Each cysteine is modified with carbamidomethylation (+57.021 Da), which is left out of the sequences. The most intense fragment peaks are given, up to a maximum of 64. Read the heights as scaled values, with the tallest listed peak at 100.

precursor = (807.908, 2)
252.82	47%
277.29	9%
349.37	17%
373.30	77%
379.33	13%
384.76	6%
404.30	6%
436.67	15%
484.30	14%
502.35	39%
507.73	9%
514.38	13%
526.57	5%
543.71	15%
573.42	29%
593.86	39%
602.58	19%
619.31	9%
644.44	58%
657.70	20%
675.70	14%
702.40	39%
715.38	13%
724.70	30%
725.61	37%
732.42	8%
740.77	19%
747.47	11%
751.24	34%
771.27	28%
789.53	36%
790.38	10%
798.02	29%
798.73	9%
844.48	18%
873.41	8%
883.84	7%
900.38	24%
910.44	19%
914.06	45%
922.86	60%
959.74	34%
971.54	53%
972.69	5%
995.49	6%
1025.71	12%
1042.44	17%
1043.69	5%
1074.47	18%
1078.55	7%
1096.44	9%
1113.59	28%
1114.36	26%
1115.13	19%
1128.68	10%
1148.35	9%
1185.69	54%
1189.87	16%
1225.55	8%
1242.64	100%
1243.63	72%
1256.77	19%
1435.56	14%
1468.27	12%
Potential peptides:
1. NPFALLN(deam)EAAAEPEK (98%)
PTMs: deamidation on N7
Molecular formula: C72H111N17O25
Explained intensity: 46%
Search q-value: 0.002
Taxon: Serendipita vermifera
Annotated peaks: 349.37 [y7-H2O^2+]; 373.30 [y3]; 484.30 [y4-H2O]; 502.35 [y4]; 573.42 [y5]; 644.44 [y6]; 702.40 [y13^2+]; 715.38 [y7]; 751.24 [y14^2+]; 844.48 [y8]; 900.38 [b8]; 971.54 [b9]; 972.69 [b9 isotope]; 1113.59 [b11]; 1185.69 [y11]; 1225.55 [b12-NH3]; 1242.64 [b12]; 1243.63 [b12 isotope]; 1256.77 [y12]

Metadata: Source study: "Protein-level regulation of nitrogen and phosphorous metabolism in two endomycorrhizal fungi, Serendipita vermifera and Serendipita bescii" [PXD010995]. Sample from Serendipita vermifera MAFF 305830. enzyme=trypsin. Fragment tolerance: 0.5 m/z.